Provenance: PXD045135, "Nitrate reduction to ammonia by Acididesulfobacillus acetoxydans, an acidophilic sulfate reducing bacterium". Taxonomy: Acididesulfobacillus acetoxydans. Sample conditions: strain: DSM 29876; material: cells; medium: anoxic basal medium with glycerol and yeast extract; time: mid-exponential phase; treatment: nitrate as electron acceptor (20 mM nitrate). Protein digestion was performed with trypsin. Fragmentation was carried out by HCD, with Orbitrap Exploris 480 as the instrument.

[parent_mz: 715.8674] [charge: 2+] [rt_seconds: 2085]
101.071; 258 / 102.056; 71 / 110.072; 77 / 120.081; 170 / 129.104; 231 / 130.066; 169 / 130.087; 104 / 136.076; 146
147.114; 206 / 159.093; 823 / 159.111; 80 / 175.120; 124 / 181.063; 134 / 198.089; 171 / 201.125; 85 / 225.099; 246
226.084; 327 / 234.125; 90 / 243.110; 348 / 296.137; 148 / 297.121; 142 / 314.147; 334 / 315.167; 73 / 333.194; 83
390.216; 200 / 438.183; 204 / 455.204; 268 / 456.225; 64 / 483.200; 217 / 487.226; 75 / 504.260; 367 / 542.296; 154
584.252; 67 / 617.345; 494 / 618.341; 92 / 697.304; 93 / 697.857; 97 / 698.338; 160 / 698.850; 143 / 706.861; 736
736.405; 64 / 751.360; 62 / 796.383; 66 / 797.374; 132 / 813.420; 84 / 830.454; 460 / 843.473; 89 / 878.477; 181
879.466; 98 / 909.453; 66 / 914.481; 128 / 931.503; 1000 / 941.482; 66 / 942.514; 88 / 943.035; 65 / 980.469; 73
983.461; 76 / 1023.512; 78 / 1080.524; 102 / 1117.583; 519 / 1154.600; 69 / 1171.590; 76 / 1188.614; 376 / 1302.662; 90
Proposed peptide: QNAWTNVLNGWK [99%]
Mods: none | Precursor error: +7.0 ppm | Share of listed intensity explained: 71% | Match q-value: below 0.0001 | Source protein: Branched-chain amino acid ABC transporter, permease protein (DEACI_0590, A0A8S0W852) | Residues: 178-189 | Organism: Acididesulfobacillus acetoxydans | Observed mass: 1429.720 Da | Order taken from the database: N6-V7
Ion assignments: {"931.503": "y8+", "159.093": "immonium W", "706.861": "precursor-H2O++", "1117.583": "y9+", "617.345": "y5+", "830.454": "y7+", "1188.614": "y10+", "504.260": "y4+", "243.110": "b2+", "314.147": "b3+", "226.084": "b2-NH3+", "101.071": "a1+", "225.099": "b2-H2O+", "129.104": "y1-H2O+", "483.200": "b4-NH3+", "147.114": "y1+", "390.216": "y3+", "296.137": "b3-H2O+", "297.121": "b3-NH3+", "914.481": "y8-NH3+", "130.087": "y1-NH3+", "1080.524": "b10-H2O+", "697.304": "b6-H2O+", "1302.662": "y11+", "813.420": "y7-NH3+", "333.194": "y2+", "1023.512": "b9-H2O+", "1171.590": "y10-NH3+", "487.226": "y4-NH3+", "315.167": "int. TNV", "584.252": "b5-NH3+", "796.383": "b7-H2O+", "909.453": "b8-H2O+"}